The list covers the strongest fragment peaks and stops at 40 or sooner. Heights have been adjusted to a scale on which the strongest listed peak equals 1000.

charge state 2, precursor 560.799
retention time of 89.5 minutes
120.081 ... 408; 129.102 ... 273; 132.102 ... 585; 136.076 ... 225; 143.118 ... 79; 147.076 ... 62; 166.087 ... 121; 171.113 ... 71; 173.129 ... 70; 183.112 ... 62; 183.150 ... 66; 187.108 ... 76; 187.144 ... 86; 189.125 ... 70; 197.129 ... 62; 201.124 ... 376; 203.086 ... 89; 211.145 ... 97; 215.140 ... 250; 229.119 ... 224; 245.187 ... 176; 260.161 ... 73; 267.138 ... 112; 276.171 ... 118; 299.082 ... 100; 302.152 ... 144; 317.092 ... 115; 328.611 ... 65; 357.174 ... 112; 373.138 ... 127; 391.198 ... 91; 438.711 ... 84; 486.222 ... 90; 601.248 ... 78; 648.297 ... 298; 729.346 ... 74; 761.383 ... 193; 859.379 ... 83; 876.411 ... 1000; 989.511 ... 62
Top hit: FKDEQIDIL
ID confidence: 99%
Modifications: none
Formula: C51H81N11O17
Matched intensity: 61%
Backbone bonds with an ion: 6 of 8
Precursor neutral mass: 1119.583 Da
Peptide ends: one end was not made by the enzyme
Fragment ions:
immonium F 120.081
y1 132.102
internal ID-CO 201.124
internal ID 229.119
y2 245.187
b2 276.171
internal QID 357.174
internal DEQ 373.138
b3 391.198
b7²⁺ 438.711
internal DEQI 486.222
b5 648.297
b6 761.383
b7-NH3 859.379
b7 876.411

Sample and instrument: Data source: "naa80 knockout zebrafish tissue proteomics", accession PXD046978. organism=Danio rerio. Tissue lysis in NP-40 buffer, reduction/alkylation, protein aggregation capture on magnetic beads, trypsin/LysC digestion, C18 desalting; nanoLC 50 cm C18, 195 min gradient, Orbitrap Exploris 480 DDA Top15 HCD. Proteins were cut into peptides with trypsin. These are HCD spectra acquired on Orbitrap Exploris 480.